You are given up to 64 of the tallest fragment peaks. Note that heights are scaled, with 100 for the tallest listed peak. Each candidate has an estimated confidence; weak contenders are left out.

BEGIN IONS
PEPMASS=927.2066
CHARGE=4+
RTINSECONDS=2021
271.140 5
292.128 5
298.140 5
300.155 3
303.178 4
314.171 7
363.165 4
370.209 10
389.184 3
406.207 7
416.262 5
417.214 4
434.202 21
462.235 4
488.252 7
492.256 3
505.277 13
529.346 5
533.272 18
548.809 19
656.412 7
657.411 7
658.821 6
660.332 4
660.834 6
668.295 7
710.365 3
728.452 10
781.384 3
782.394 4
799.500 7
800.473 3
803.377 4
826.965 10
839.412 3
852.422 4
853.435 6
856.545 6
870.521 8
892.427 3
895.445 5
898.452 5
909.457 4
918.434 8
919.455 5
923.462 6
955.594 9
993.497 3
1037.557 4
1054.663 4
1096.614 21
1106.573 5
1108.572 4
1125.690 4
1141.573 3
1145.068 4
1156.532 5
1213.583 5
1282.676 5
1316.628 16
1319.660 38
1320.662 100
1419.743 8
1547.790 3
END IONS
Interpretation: AIEVDPTEAEAHRDAALC(triox)QLELGEPEAAAQLLQR - 35%
Precursor neutral mass: 3704.797 Da
Explained peaks: 303.178 is y2, 314.171 is b3, 416.262 is y3, 529.346 is y4, 548.809 is y10 2+, 657.411 is y5, 728.452 is y6, 803.377 is b15 2+, 870.521 is y8, 895.445 is b17 2+, 1096.614 is y10, 1282.676 is y12

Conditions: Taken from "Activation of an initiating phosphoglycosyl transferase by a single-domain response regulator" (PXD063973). The sample originates from Myxococcus xanthus DK 1622. Experimental condition: strain: DK1622 background; material: cells. The protease here was trypsin. For these measurements the instrument was Orbitrap Exploris 480 and fragmentation was done by HCD.